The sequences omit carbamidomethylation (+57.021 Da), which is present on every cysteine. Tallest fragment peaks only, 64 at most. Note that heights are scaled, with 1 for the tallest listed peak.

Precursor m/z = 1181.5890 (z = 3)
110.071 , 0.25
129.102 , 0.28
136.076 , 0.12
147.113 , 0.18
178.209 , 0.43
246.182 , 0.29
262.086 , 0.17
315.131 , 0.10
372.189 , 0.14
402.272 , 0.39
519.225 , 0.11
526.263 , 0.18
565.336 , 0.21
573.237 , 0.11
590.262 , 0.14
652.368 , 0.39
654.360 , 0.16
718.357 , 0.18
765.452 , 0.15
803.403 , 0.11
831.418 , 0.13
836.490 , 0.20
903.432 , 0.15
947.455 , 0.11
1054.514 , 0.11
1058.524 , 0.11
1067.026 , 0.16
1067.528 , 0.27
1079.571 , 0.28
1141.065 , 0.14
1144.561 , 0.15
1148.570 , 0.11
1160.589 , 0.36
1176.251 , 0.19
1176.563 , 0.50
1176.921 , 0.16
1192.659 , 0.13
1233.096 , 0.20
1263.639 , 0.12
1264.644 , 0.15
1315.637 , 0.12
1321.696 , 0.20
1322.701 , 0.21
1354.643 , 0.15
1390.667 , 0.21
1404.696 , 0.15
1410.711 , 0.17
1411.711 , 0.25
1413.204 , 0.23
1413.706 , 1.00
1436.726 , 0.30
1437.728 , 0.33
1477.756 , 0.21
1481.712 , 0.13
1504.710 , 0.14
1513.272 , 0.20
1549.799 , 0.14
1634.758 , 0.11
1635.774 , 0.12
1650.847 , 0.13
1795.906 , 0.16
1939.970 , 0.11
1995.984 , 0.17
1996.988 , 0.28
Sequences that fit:
#1 TGVNM[Oxidation]AKPVSYVFHGGSGSTIDEINEALSYGVVK, probability 0.99
Modified residues: oxidation on M5 | Chemical formula: C156H244N40O52S | Mass error: +1.5 ppm | Cleavages seen: 22 of 33 | Stretches of unproven order: T1-N4, P8-V12, S17-G18, N25-E26, G31-V32
Assigned peaks:
mz,ion
147.113,y1+
246.182,y2+
402.272,y4+
565.336,y5+
652.368,y6+
765.452,y7+
836.490,y8+
1079.571,y10+
1192.659,y11+
1321.696,y12+
1436.726,y13+
1549.799,y14+
1650.847,y15+
1995.984,y20+
1067.026,y21++
1413.204,y27++
372.189,b4+
519.225,b5+
590.262,b6+
718.357,b7+
1263.639,b12+
1410.711,b13+
831.418,b16++
903.432,b18++
129.102,y1-H2O+
1058.524,y21-NH3++
1404.696,y27-NH3++
526.263,b6-CH4SO+
573.237,b6-NH3+
654.360,b7-CH4SO+
262.086,int(NM[Oxidation])
315.131,int(NEA)
110.071,imm. H
136.076,imm. Y
1067.528,y21++ 13C
1264.644,b12+ 13C
1322.701,y12+ 13C
1411.711,b13+ 13C
1437.728,y13+ 13C
1996.988,y20+ 13C

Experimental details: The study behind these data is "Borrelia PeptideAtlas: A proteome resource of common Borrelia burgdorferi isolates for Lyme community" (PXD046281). Organism of origin: Borreliella burgdorferi. Sample conditions: run type: fraction series; strain: B31-5A4; extract: total proteome, high pH reversed-phase fractionation; fraction: fraction 10.